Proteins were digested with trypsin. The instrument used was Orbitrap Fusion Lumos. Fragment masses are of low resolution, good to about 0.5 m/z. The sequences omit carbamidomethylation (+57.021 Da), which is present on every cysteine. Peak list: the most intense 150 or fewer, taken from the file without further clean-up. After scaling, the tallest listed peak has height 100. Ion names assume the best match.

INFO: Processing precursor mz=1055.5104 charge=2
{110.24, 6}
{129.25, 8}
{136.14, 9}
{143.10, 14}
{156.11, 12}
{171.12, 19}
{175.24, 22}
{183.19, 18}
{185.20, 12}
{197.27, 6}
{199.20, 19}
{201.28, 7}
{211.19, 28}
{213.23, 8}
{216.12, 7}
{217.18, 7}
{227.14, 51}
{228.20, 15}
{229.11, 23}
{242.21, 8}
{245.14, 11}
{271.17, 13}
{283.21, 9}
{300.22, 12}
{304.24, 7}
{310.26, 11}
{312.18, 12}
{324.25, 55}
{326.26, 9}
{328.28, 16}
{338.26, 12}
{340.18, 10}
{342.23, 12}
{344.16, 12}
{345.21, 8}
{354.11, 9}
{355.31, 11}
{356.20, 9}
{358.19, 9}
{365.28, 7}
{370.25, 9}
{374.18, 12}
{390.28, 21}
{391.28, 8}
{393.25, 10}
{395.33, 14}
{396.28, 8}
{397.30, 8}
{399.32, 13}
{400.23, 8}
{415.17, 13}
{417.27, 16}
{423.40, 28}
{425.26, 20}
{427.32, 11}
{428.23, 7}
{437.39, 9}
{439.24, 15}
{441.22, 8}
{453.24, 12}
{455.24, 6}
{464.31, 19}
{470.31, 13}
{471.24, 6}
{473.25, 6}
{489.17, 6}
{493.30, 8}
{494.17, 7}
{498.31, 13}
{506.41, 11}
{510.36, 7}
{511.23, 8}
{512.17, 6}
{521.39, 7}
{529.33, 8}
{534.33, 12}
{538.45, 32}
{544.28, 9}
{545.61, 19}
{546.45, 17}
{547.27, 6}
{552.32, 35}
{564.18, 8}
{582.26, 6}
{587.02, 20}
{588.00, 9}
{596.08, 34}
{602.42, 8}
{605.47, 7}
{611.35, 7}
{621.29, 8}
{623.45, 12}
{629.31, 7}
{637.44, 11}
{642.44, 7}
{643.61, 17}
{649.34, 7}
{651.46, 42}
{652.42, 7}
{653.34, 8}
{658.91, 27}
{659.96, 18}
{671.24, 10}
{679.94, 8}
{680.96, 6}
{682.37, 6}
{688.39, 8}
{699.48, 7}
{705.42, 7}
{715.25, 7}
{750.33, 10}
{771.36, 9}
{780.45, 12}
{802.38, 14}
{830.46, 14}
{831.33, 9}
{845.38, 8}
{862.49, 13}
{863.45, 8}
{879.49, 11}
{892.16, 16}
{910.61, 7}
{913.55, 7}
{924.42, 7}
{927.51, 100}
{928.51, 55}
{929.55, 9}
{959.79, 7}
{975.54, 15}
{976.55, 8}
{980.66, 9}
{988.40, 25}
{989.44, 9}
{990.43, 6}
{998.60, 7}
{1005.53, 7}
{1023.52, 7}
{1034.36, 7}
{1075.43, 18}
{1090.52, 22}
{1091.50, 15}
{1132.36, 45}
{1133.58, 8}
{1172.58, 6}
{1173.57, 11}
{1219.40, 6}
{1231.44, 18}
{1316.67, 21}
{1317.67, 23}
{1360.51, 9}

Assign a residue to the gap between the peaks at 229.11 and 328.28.
The gap is 99.17, which matches valine (V), residue mass 99.07.

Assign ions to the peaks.
110.24: Imm-H | 156.11: y1 | 201.28: a2 | 211.19: b2-H2O | 227.14: y2 | 229.11: b2 | 300.22: a3 | 310.26: b3-H2O | 328.28: b3 | 355.31: y3 | 425.26: b4 | 453.24: y4-NH3 | 470.31: y4 | 510.36: a5 | 538.45: y9^2 or b5 | 623.45: a6 | 651.46: b6 | 652.42: b6 M+1 | 671.24: y5-NH3 | 688.39: y5 | 802.38: y6 | 879.49: b8 | 892.16: y16^2 | 988.40: y8 | 989.44: y8 M+1 | 1075.43: y9 | 1132.36: y10 | 1231.44: y11 | 1360.51: y12

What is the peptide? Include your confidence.
- IDVPLLVEVGSGENW[Dioxidation]DQAH: 0.90

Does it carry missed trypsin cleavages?
Count: 0.

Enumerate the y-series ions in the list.
y1, y2, y3, y4, y5, y6, y8, y9, y10, y11, y12 and y16.

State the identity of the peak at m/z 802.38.
m/z 802.38 is assigned as y6, that is, the last 6 residues (NWDQAH), charge 1+.

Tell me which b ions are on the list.
b2, b3, b4, b6 and b8.